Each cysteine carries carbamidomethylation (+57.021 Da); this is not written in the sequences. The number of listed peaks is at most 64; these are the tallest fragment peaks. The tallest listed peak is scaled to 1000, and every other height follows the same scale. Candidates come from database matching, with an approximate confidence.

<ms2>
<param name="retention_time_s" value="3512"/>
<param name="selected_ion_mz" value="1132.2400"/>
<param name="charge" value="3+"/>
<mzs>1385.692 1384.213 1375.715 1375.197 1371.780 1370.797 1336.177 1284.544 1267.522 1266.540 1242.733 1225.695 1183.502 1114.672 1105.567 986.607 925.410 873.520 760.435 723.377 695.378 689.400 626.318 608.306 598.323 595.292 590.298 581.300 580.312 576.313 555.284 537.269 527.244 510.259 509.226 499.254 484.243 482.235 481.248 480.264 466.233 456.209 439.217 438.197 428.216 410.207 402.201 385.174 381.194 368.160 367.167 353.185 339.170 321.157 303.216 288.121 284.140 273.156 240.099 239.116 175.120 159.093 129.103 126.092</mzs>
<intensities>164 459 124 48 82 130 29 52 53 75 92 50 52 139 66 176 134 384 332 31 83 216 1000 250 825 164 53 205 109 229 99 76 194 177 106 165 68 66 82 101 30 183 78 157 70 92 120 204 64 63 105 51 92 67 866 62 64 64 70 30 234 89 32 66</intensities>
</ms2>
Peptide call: [+42.0106]-KSEAAVPPWVDTNDEETIQQQILALSADKR
Estimated probability: 0.90
Modified residues: acetylation on the N-terminus; Theoretical neutral mass: 3393.7052 Da; Precursor error: -2.1 ppm; Backbone bonds with an ion: 11 of 29; Taxon: Homo sapiens; Precursor neutral mass: 3393.698 Da; Order not shown by the fragments: K1-V6, P7-I18, S26-D28
Annotation:
175.120  y1
303.216  y2
576.313  y5
689.400  y6
760.435  y7
873.520  y8
986.607  y9
1114.672  y10
1242.733  y11
1370.797  y12
1384.213  y24²⁺
1225.695  y11-NH3
1375.197  y24-H2O²⁺
1375.715  y24-NH3²⁺
288.121  SEA internal
381.194  PPW internal
402.201  SADK internal
480.264  VPPW internal
595.292  PPWVD internal
159.093  W immonium

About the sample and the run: Material from Homo sapiens was analysed. Protease for the digest: trypsin. These are HCD spectra.